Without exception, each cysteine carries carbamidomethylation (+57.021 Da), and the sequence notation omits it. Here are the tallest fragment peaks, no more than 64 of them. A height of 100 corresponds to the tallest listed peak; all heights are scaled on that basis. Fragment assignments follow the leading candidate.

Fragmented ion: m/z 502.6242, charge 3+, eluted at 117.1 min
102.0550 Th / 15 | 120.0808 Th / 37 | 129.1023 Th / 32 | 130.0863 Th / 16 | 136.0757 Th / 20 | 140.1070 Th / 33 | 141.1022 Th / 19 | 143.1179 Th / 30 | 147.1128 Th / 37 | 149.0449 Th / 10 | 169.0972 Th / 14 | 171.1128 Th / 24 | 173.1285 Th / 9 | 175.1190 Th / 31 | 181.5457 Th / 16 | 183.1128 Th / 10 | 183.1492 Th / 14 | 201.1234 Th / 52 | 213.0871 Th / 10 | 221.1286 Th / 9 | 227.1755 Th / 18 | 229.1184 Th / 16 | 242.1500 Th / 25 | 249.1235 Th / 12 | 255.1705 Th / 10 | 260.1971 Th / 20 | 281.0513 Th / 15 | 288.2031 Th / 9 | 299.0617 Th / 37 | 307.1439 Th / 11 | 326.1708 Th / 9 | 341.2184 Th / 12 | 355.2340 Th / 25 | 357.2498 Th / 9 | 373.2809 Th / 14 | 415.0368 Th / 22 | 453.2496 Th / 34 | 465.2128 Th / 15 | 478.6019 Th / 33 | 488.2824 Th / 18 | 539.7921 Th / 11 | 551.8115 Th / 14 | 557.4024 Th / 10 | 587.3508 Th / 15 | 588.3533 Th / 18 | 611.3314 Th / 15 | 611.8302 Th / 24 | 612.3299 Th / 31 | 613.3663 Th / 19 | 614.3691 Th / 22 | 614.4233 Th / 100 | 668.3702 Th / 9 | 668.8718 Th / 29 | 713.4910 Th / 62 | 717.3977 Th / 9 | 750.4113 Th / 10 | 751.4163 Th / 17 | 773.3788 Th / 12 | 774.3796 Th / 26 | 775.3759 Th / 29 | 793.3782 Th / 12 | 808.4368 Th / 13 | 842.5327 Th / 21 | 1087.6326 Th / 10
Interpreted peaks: 147.1128 y1, 260.1971 y2, 373.2809 y3, 557.4024 y4, 614.4233 y5, 713.4910 y6, 357.2498 y6 2+, 842.5327 y7, 1087.6326 y10, 171.1128 b2, 793.3782 b8, 129.1023 y1-H2O, 130.0863 y1-NH3, 143.1179 a2, 341.2184 internal VGK(prop), 355.2340 internal GK(prop)L, 102.0550 imm. E, 120.0808 imm. F
Call: VAFTGSTEVGK(prop)LIK [fairly confident, 90%]
Intensity explained: 36% | Bond coverage: 9 of 13 | Precursor neutral mass: 1504.851 Da | Order not fixed by the main ion series: V1-A2, F3-T4, G5-T7

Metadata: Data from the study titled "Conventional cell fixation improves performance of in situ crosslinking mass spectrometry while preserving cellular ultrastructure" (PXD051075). The study covers Escherichia coli and Homo sapiens. The sample: strain: A549; material: cells; treatment: no fixation; dose: 1 mM labeling reagent; time: 30 min labeling; medium: Ham's F-12K with 10% FBS. Cleavage enzyme: trypsin. Instrument: Orbitrap Eclipse (fragmentation by HCD).